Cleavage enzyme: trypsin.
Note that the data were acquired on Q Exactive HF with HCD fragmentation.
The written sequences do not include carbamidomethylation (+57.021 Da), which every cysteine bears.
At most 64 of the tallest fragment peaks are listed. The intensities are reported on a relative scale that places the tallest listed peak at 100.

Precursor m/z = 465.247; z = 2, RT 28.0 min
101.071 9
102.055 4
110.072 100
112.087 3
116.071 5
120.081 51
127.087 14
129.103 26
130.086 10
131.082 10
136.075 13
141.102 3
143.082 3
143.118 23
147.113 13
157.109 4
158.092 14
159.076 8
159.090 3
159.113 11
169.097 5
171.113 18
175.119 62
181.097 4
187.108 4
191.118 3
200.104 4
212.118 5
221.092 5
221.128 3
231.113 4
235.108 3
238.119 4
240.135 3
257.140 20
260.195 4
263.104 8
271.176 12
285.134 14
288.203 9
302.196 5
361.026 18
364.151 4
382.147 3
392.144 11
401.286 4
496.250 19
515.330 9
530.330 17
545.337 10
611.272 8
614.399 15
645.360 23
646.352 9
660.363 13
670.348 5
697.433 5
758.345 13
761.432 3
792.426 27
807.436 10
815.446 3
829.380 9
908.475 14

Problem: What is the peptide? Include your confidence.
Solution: HFDEILR - confident

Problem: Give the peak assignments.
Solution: {"175.12": "y1", "288.20": "y2", "401.29": "y3", "530.33": "y4", "645.36": "y5", "792.43": "y6", "285.13": "b2", "157.11": "y1-18", "158.09": "y1-17", "271.18": "y2-17", "382.15": "b3-18", "257.14": "a2", "235.11": "internal FD-28", "263.10": "internal FD", "392.14": "internal FDE", "102.06": "E immonium", "110.07": "H immonium", "112.09": "R-17 immonium", "120.08": "F immonium"}